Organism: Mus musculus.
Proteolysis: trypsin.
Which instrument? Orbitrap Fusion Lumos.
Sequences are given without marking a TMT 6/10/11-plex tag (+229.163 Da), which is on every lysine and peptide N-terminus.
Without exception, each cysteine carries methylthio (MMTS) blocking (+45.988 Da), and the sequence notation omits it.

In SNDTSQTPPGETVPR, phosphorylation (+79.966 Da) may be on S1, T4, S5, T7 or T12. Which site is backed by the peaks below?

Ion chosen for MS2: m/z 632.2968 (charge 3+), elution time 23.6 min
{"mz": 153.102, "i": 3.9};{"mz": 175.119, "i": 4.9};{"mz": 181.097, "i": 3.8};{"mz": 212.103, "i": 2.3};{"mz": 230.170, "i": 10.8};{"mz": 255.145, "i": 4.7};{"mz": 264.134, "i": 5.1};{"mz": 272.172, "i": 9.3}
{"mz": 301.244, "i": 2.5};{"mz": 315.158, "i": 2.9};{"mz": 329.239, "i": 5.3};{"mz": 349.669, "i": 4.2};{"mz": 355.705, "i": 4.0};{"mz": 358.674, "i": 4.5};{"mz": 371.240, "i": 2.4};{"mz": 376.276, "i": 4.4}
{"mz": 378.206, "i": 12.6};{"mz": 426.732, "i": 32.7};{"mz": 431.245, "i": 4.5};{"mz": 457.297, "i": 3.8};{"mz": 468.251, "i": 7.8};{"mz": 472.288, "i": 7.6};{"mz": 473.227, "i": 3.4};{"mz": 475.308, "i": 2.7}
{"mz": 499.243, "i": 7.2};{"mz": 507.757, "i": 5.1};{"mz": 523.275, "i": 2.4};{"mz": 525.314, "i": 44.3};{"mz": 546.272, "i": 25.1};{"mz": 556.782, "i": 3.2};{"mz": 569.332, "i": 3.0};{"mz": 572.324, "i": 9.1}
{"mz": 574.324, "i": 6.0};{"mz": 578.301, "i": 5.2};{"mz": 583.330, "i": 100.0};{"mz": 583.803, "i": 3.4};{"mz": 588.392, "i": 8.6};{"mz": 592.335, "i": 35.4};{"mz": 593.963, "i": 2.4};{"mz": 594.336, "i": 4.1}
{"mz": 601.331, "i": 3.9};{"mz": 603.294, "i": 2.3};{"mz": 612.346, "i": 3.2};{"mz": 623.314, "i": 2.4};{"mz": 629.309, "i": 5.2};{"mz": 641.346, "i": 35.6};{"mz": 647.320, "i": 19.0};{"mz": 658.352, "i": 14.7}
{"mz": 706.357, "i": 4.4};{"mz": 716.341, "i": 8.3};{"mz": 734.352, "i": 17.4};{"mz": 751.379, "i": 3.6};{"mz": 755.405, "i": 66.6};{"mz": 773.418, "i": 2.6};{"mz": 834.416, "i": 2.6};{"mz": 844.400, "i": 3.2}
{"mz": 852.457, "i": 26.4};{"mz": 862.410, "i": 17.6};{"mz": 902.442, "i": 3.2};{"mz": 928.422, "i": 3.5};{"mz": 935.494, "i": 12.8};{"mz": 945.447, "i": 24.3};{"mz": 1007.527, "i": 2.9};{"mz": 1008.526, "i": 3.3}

The modification is placed on T7, which gives SNDTSQT[+79.9663]PPGETVPR. Ion evidence (b5 at 734.352 and b6 at 862.410) fits T7, not S5. Putting the modification on T7 matches b4 at 647.320, b5 at 734.352 and b6 at 862.410; putting it on T4 does not. Supporting ion data: y8 2+ at 426.732, y7 at 755.405 and y8 at 852.457. Fit: T7, not T12.

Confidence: 99%
Peak assignments: y1 (175.119); tag ion (230.170); y2-NH3 (255.145); y2 (272.172); y3 (371.240); y7 2+ (378.206); y8 2+ (426.732); b2 (431.245); y9-H3PO4 2+ (468.251); y4 (472.288); b3 (546.272); y5 (601.331); b4-H2O (629.309); b4 (647.320); y6 (658.352); a5 (706.357); b5-H2O (716.341); b5 (734.352); y7 (755.405); a6 (834.416); b6-H2O (844.400); y8 (852.457); b6 (862.410); y9-H3PO4 (935.494); b7-H3PO4 (945.447)